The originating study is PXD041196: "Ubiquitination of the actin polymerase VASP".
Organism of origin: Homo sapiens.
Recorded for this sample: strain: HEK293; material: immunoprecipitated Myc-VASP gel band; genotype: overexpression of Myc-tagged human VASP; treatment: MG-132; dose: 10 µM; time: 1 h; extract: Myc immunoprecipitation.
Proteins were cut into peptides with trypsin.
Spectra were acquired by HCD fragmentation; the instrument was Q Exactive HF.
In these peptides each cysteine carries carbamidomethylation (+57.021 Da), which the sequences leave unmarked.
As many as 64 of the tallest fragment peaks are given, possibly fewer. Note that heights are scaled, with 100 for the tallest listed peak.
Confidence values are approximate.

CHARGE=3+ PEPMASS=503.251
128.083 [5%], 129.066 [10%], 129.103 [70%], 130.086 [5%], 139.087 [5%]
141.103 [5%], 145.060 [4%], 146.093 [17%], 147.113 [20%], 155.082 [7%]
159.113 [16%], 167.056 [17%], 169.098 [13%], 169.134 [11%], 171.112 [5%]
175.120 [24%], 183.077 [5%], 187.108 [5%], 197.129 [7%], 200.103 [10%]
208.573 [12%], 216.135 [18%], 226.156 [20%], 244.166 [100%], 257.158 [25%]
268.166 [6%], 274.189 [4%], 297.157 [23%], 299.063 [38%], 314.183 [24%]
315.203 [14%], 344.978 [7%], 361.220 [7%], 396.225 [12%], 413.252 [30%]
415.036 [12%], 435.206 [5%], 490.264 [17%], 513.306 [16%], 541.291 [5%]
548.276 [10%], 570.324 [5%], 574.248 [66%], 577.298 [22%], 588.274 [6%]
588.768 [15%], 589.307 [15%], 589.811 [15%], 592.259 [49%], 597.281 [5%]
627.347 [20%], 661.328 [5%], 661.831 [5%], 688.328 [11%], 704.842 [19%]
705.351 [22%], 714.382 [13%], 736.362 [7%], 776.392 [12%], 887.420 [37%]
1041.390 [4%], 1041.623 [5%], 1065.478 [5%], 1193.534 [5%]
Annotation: y_1-18 = 129.103 | y_1-17 = 130.086 | y_1 = 147.113 | a_2 = 159.113 | b_2-18 = 169.098 | b_2 = 187.108 | y_2-18 = 226.156 | y_2 = 244.166 | y_5(2+) = 257.158 | y_7(2+) = 314.183 | b_3 = 315.203 | y_5 = 513.306 | y_6 = 570.324 | b_12-18(2+) = 588.274 | b_12-17(2+) = 588.768 | b_12(2+) = 597.281 | y_7 = 627.347 | y_13(2+) = 661.328 | y_13(2+) isotope = 661.831 | y_14(2+) = 704.842 | y_8 = 714.382 | y_11 = 1065.478 | b_12 = 1193.534
Leading candidate: VSKQEEASGGPTAPK, carrying a sodium ion in place of a proton (+21.982 Da) at an undetermined site
Conf.: 90%
Other contenders: none found
Species: Homo sapiens